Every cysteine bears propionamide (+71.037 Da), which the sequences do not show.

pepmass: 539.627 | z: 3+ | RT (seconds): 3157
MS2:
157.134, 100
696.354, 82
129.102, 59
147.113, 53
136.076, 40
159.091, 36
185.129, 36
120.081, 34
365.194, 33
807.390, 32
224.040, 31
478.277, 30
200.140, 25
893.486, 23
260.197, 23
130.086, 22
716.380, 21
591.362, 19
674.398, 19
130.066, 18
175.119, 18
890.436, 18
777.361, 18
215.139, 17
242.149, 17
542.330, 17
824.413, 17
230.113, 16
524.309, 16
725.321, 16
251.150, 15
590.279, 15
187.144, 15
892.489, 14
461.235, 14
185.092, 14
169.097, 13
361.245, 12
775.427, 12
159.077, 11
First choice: NLHLLTTQGDYTLK (prob. 99%)
Molecular formula: C72H117N19O23 | Calculated mass: 1615.8570 Da | Bond coverage: 9 of 13 | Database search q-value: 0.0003 | From protein: Fibrinogen-like protein 1 (FGL1, Q3SZZ7) | Position in protein: 160-173 | Precursor neutral mass: 1615.859 Da
Peak labels: 147.113 is y1, 260.197 is y2, 361.245 is y3, 524.309 is y4, 696.354 is y6, 824.413 is y7, 365.194 is b3, 478.277 is b4, 591.362 is b5, 129.102 is y1-H2O, 130.086 is y1-NH3, 807.390 is y7-NH3, 674.398 is b6-H2O, 200.140 is a2, 187.144 is internal LT-CO, 215.139 is internal LT, 230.113 is internal TQ, 251.150 is internal LH, 136.076 is imm(Y)

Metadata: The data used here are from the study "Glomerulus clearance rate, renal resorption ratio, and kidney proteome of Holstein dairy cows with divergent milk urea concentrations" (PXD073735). Sample origin: Bos taurus. Conditions of this sample: strain: German Holstein; material: kidney cortex and medulla; medium: total mixed ration, 15% crude protein. The proteins had been digested by trypsin. Measurements were performed with Q Exactive HF as the instrument.